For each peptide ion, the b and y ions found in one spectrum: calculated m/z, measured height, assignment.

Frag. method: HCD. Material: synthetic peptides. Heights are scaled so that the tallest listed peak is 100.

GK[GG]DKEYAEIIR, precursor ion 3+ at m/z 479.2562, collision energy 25
175.119   15 (y1)
201.147   3 (y3(2+))
265.668   2 (y4(2+))
288.203   24 (y2)
300.167   6 (b2)
301.187   8 (y5(2+))
336.669   9 (b5(2+))
382.719   7 (y6(2+))
401.287   51 (y3)
415.194   5 (b3)
418.201   20 (b6(2+))
453.719   25 (b7(2+))
511.287   6 (y8(2+))
518.241   16 (b8(2+))
530.330   100 (y4)
543.289   6 (b4)
568.801   39 (y9(2+))
574.783   3 (b9(2+))
601.367   71 (y5)
672.331   26 (b5)
689.870   12 (y10(2+))
764.430   19 (y6)
835.394   18 (b6)
893.473   6 (y7)
906.432   11 (b7)
1035.474   6 (b8)

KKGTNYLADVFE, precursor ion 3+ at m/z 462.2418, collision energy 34
129.102   8 (b2(2+))
148.060   100 (y1)
257.197   2 (b2)
295.129   24 (y2)
346.690   2 (b6(2+))
403.232   6 (b7(2+))
438.751   4 (b8(2+))
496.264   37 (b9(2+))
529.309   2 (b5)
545.798   3 (b10(2+))
692.373   7 (b6)
805.457   3 (b7)
876.494   2 (b8)
991.521   15 (b9)
1090.589   4 (b10)

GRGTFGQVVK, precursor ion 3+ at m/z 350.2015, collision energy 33
147.113   100 (y1)
173.128   3 (y3(2+))
214.130   21 (b2)
246.181   80 (y2)
271.151   18 (b3)
288.648   3 (b6(2+))
339.203   14 (y6(2+))
345.250   31 (y3)
372.199   76 (b4)
473.308   5 (y4)
519.267   20 (b5)
530.330   37 (y5)
576.289   24 (b6)
704.347   15 (b7)

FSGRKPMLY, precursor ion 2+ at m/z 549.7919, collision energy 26
182.081   15 (y1)
235.108   12 (b2)
295.165   18 (y2)
402.713   10 (b7(2+))
432.742   3 (y7(2+))
448.230   3 (b4)
459.255   100 (b8(2+))
476.258   14 (y8(2+))
523.258   9 (y4)
576.325   14 (b5)
651.353   2 (y5)
804.419   25 (b7)
864.476   12 (y7)
917.503   10 (b8)
951.508   10 (y8)

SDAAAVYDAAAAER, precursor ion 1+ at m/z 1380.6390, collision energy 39
175.119   54 (y1)
203.066   9 (b2)
274.103   45 (b3)
304.162   5 (y2)
345.140   42 (b4)
375.199   7 (y3)
416.178   52 (b5)
446.236   8 (y4)
515.246   13 (b6)
517.273   8 (y5)
588.310   100 (y6)
678.309   1 (b7)
703.337   6 (y7)
793.336   2 (b8)
864.373   2 (b9)
866.400   3 (y8)
935.411   1 (b10)
965.469   3 (y9)
1036.506   2 (y10)
1107.543   2 (y11)
1178.580   27 (y12)

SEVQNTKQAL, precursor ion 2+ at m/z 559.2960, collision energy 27
132.102   21 (y1)
203.139   23 (y2)
217.082   100 (b2)
316.150   20 (b3)
331.198   7 (y3)
401.725   7 (y7(2+))
444.209   9 (b4)
451.259   18 (y8(2+))
458.230   12 (b8(2+))
459.293   12 (y4)
493.749   12 (b9(2+))
558.252   4 (b5)
560.340   18 (y5)
659.299   11 (b6)
674.383   47 (y6)
787.394   10 (b7)
802.442   33 (y7)
901.510   31 (y8)
915.453   26 (b8)
986.490   18 (b9)

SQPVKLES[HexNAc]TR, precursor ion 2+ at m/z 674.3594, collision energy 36
175.119   6 (y1)
216.098   64 (b2)
313.151   7 (b3)
412.219   3 (b4)
468.753   7 (y6(2+))
566.278   11 (y3)
566.814   8 (y8(2+))
653.398   1 (b6)
695.321   15 (y4)
808.405   42 (y5)
936.500   42 (y6)
1035.568   14 (y7)
1132.621   100 (y8)

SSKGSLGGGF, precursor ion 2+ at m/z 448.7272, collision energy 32
166.086   100 (y1)
175.071   12 (b2)
223.108   38 (y2)
224.114   3 (b5(2+))
280.129   5 (y3)
303.166   1 (b3)
337.151   7 (y4)
360.188   2 (b4)
447.220   5 (b5)
450.235   2 (y5)
560.304   4 (b6)
617.325   3 (b7)
674.347   4 (b8)
722.383   24 (y8)
731.368   9 (b9)
809.415   7 (y9)

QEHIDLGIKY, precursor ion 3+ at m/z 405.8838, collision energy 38
182.081   27 (y1)
310.176   100 (y2)
395.167   20 (b3)
423.260   7 (y3)
480.282   20 (y4)
508.251   2 (b4)
593.366   4 (y5)
623.278   4 (b5)

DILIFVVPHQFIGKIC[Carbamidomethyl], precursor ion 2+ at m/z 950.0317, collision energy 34
179.048   9 (y1)
229.118   67 (b2)
292.133   11 (y2)
342.202   100 (b3)
420.228   3 (y3)
455.286   34 (b4)
477.249   11 (y4)
501.763   3 (y8(2+))
550.289   8 (y9(2+))
590.333   4 (y5)
599.824   2 (y10(2+))
602.355   15 (b5)
701.423   8 (b6)
722.892   2 (y12(2+))
737.401   5 (y6)
779.434   2 (y13(2+))
865.460   3 (y7)
1002.519   4 (y8)
1099.572   27 (y9)
1198.640   6 (y10)
1297.708   3 (y11)
1444.777   2 (y12)

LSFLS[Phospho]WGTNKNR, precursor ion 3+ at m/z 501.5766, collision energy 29
175.119   26 (y1)
201.123   100 (b2)
266.154   8 (y4(2+))
289.162   14 (y2)
316.677   8 (y5(2+))
345.188   10 (y6(2+))
348.192   7 (b3)
417.257   7 (y3)
438.228   30 (y7(2+))
521.727   32 (y8(2+))
531.300   13 (y4)
578.269   10 (y9(2+))
632.347   43 (y5)
651.803   55 (y10(2+))
689.369   100 (y6)
695.319   82 (y11(2+))
875.448   63 (y7)
1042.447   9 (y8)